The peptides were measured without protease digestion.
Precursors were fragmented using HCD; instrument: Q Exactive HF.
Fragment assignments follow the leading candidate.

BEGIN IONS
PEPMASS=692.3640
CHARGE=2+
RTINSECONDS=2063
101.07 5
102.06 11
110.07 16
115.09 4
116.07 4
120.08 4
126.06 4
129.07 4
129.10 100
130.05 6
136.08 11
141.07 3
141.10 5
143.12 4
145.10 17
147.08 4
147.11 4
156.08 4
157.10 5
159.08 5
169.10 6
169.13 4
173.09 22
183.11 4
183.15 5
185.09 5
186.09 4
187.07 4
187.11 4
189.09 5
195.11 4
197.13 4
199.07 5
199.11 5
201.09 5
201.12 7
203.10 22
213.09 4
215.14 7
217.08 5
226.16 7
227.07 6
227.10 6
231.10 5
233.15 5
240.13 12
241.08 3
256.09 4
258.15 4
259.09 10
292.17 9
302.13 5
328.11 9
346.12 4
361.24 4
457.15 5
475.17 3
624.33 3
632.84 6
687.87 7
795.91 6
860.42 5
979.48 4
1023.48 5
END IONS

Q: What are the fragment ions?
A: 233.15 -> y2, 361.24 -> y3, 173.09 -> b2, 302.13 -> b3, 860.42 -> b8, 1023.48 -> b9, 632.84 -> b11^2+, 102.06 -> y1-18, 215.14 -> y2-18, 145.10 -> a2, 136.08 -> imm(Y)

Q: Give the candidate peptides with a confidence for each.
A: TAEEKMGIYKLT
Assignment confidence: high, 99%

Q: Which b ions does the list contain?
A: b2, b3, b8, b9 and b11.

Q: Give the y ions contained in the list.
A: y2 and y3.

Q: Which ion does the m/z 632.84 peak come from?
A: m/z 632.84 is labelled b11^2+, which refers to the first 11 residues (TAEEKMGIYKL), charge 2+.